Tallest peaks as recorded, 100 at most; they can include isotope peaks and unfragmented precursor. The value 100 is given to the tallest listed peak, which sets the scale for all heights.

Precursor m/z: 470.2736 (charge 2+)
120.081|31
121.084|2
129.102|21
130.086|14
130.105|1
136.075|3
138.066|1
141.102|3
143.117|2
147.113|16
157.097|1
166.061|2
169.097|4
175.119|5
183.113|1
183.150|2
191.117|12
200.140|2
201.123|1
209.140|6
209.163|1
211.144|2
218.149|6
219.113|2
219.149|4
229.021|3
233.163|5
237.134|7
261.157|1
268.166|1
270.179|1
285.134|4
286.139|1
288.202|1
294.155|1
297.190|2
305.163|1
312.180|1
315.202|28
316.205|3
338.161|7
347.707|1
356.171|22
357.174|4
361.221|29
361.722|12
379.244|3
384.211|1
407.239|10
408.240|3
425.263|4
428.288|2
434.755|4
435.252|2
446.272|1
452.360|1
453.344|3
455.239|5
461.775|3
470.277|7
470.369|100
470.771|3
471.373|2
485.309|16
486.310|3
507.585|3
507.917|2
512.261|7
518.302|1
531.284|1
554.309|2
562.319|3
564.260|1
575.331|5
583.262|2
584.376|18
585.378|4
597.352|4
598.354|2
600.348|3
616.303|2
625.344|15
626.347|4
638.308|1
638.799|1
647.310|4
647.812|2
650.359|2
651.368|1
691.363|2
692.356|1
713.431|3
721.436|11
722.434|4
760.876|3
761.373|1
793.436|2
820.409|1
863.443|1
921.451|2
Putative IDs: {"AFHVGLPAK": 0.99}
Modifications: none
Monoisotopic mass: 938.5338 Da
Precursor mass error: -1.2 ppm
Matched intensity: 64%
Bonds covered: 8 of 8
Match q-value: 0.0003
Observed mass: 938.533 Da
Cleavage: one end was not made by the enzyme
Residues the ladder does not order: none
Annotation: 147.113 -> y1, 218.149 -> y2, 315.202 -> y3, 428.288 -> y4, 485.309 -> y5, 584.376 -> y6, 721.436 -> y7, 361.221 -> y7 2+, 434.755 -> y8 2+, 219.113 -> b2, 356.171 -> b3, 455.239 -> b4, 512.261 -> b5, 625.344 -> b6, 793.436 -> b8, 129.102 -> y1-H2O, 130.086 -> y1-NH3, 200.140 -> y2-H2O, 201.123 -> y2-NH3, 297.190 -> y3-H2O, 338.161 -> b3-H2O, 191.117 -> a2, 597.352 -> a6, 470.277 -> precursor 2+, 141.102 -> int PA-CO, 157.097 -> int VG, 169.097 -> int PA, 183.150 -> int LP-CO, 209.140 -> int HV-CO, 211.144 -> int LP, 237.134 -> int HV, 268.166 -> int GLP, 270.179 -> int VGL, 285.134 -> int FH, 294.155 -> int HVG, 407.239 -> int HVGL, 120.081 -> F immonium, 121.084 -> F immonium 13C, 130.105 -> y1-H2O 13C, 286.139 -> int FH 13C, 316.205 -> y3 13C, 357.174 -> b3 13C, 361.722 -> y7 2+ 13C, 408.240 -> int HVGL 13C, 486.310 -> y5 13C, 585.378 -> y6 13C, 598.354 -> a6 13C, 626.347 -> b6 13C, 722.434 -> y7 13C

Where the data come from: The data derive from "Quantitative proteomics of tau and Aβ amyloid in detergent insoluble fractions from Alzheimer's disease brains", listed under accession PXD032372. Sample organism: Homo sapiens. Recorded for this sample: material: frontal cortex; clinical group: Alzheimer's disease. Proteins were proteolysed with trypsin. Instrument: Orbitrap Eclipse, HCD.